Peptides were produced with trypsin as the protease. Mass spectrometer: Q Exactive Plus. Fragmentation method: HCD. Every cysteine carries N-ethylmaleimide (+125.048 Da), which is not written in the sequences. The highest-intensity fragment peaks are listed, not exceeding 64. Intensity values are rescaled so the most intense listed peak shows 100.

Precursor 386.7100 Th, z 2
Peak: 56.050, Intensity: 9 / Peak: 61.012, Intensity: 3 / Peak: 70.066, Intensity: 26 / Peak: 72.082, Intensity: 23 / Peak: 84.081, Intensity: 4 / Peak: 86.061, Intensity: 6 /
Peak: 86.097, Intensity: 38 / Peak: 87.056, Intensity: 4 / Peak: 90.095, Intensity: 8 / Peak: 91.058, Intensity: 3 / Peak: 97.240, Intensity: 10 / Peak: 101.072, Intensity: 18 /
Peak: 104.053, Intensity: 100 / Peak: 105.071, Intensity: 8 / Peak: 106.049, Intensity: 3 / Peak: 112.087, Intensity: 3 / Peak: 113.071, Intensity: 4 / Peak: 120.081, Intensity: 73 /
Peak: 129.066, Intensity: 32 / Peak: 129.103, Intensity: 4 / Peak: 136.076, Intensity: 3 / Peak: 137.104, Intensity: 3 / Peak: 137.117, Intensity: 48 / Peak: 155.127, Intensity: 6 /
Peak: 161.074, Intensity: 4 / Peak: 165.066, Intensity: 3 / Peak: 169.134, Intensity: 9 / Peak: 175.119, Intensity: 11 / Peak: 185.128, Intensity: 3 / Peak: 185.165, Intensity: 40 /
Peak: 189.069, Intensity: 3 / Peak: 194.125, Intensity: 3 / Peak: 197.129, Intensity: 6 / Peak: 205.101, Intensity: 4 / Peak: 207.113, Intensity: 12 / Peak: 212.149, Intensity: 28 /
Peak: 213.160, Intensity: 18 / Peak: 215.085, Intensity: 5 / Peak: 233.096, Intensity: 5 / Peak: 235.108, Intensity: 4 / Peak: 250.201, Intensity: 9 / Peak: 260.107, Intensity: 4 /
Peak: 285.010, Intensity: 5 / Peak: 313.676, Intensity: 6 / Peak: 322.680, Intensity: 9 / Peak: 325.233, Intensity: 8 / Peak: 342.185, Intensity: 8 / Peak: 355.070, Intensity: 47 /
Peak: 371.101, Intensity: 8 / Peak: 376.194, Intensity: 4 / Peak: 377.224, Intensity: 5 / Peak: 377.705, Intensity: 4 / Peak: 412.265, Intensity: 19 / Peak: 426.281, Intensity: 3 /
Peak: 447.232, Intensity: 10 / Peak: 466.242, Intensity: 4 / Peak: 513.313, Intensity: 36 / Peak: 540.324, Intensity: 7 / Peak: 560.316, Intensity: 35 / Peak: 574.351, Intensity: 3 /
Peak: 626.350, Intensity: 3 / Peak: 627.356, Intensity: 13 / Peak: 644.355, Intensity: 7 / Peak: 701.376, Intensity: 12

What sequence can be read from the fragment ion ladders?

At charge 2+, a precursor m/z of 386.7100 gives a neutral mass of 771.405 Da.

The y ladder begins at 19.018 (water plus a proton) and is read from the C-terminus:
y? 212.149: +193.131 = residues not identified by this step
y? 325.233: +113.084 = L/I
y? 412.265: +87.032 = S
y? 513.313: +101.048 = T
y? 644.355: +131.042 = M
y? 701.376: +57.021 = G
Remainder from the last y ion to MH+: 71.04 = A

Reading from the N-terminal end, the b series starts at a proton (1.007):
b? 129.066: +128.059 = possibly Q, or A + G
b? 260.107: +131.041 = M

Putting the steps together: AGMTSL[gap 193.131]. This is not a full sequence. I and L are not distinguished.

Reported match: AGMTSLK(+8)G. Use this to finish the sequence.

193.131 = K(+8)G (calculated 193.131)
The whole peptide comes to 771.404 Da, against 771.405 measured.

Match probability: 99%
Labelled peaks: y2 = 212.149, y3 = 325.233, y4 = 412.265, y5 = 513.313, y6 = 644.355, y6^2 = 322.680, y7 = 701.376, b2 = 129.066, b3 = 260.107, y6-18^2 = 313.676, y7-18^2 = 342.185, a2 = 101.072, parent-18^2 = 377.705, immonium L/I = 86.097, immonium M = 104.053